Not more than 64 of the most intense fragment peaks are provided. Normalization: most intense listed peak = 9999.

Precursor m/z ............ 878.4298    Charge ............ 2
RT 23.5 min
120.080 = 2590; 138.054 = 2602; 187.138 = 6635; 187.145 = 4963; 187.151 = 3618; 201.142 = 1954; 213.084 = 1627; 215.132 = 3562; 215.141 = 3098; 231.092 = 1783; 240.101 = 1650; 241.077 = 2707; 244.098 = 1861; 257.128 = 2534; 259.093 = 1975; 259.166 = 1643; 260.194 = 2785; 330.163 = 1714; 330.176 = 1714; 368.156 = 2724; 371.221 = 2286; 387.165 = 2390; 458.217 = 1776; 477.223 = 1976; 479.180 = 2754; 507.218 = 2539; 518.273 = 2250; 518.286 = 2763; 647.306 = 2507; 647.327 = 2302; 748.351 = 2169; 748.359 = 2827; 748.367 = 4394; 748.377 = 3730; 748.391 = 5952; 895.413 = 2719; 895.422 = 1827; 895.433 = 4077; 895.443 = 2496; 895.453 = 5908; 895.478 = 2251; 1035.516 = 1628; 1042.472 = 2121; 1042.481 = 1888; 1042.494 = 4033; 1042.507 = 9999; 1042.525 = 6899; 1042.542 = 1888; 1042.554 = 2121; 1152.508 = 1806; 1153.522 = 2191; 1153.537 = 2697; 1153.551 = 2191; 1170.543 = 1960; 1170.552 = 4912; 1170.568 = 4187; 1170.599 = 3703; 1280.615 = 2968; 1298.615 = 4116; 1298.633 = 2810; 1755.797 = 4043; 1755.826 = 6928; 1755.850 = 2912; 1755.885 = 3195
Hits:
1) TLDQQQFFTEEELK, probability 0.99
Molecular formula: C78H118N18O28
Intensity explained: 27%
Cleavages seen: 10 of 13
Protein: Nucleobindin-2 (NUCB2, P80303)
Residues: 335-348
Precursor neutral mass: 1754.845 Da
Stretches of unproven order: T1-L2, L13-K14
Assignments: imm(F) 120.08 | a2 187.15 | b2 215.14 | y2 260.19 | b3 330.16 | b4 458.22 | y4 518.29 | y5 647.33 | y6 748.38 | y7 895.44 | y8 1042.51 | y9-NH3 1153.54 | y9 1170.57 | y10-H2O 1280.62 | y10 1298.63 | parent 1755.85

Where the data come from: The sample is from Homo sapiens. HLA-DQ affinity purification with SPVL3 antibody from cell pellets, acid elution, offline C18 RP-HPLC fractionation at pH 2 (2-min fractions), with iRT peptides added; nanoLC C18 gradient, TripleTOF 5600, positive mode IDA with CID. Conditions of this sample: run type: fraction series; strain: IHW09084; material: HLA-homozygous B lymphoblastoid cells; medium: RPMI with 15% fetal bovine serum and sodium pyruvate; extract: HLA-DQ-bound peptides (SPVL3 antibody affinity eluate); fraction: RP-HPLC fraction 22. Enzyme: none (no digestion step). The instrument used was TripleTOF 5600.